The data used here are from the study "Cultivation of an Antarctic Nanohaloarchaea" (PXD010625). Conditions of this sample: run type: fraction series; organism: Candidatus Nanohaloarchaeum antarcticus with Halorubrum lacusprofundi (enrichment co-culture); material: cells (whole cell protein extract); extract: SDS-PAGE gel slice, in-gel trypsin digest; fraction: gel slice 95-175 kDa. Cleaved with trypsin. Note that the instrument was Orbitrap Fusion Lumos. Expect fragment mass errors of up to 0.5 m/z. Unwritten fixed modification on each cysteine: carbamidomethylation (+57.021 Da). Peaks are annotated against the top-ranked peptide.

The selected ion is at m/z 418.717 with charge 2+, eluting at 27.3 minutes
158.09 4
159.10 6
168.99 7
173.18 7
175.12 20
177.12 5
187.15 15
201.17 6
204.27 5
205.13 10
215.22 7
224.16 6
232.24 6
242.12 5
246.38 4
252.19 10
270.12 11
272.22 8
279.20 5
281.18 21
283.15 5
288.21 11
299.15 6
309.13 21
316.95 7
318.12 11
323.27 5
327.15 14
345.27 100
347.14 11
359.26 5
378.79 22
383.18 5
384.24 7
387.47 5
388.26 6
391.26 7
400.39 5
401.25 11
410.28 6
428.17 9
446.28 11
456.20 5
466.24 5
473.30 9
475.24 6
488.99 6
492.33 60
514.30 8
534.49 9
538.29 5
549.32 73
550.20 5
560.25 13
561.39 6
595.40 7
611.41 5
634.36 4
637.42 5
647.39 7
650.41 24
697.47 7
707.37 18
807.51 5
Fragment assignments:
| m/z | ion |
|---|---|
| 175.12 | y1 |
| 345.27 | y3 |
| 492.33 | y4 |
| 549.32 | y5 |
| 650.41 | y6 |
| 707.37 | y7 |
| 187.15 | b2 |
| 158.09 | y1-NH3 |
| 270.12 | b3-H2O |
| 327.15 | b4-H2O |
| 159.10 | a2 |
| 634.36 | a7 |
| 288.21 | b3 or y2 |
| 550.20 | y5 13C |
Interpretation: EGTGFGLR
Certainty: secure, 99%
Mods: none | Elemental formula: C36H57N11O12 | Backbone bonds with an ion: 6 of 7 | Residues the ladder does not order: G6-L7